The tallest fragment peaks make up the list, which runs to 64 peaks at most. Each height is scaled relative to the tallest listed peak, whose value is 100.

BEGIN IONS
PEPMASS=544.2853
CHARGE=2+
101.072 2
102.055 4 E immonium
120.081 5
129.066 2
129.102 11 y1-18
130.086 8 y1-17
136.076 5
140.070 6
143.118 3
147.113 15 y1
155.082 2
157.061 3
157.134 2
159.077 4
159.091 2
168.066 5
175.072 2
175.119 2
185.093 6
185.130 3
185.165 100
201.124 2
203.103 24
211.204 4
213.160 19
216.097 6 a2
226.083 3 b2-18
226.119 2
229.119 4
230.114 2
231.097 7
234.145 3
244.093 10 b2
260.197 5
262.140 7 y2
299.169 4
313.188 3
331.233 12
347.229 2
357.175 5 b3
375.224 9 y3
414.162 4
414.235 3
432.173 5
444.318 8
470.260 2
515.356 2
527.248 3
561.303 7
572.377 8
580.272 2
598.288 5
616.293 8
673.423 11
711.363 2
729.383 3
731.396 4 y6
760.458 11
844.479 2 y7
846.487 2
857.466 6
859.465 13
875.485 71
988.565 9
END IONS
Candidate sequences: {"NEINEILDK": "highly likely"}
Modifications: none | Elemental formula: C46H78N12O18 | Mass error: +0.3 ppm | Explained intensity: 16% | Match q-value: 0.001 | Source protein: Uncharacterized HTH-type transcriptional regulator YpoP (ypoP, P54182) | Position in protein: 24-32 | Taxon: Bacillus subtilis | Order taken from the database: N1-E2, N4-I6

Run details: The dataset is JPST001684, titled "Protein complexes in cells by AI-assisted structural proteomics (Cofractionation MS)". The sample under study is from Bacillus subtilis subsp. subtilis str. 168. Recorded for this sample: strain: 168. Protease used: trypsin. MS used: Q Exactive.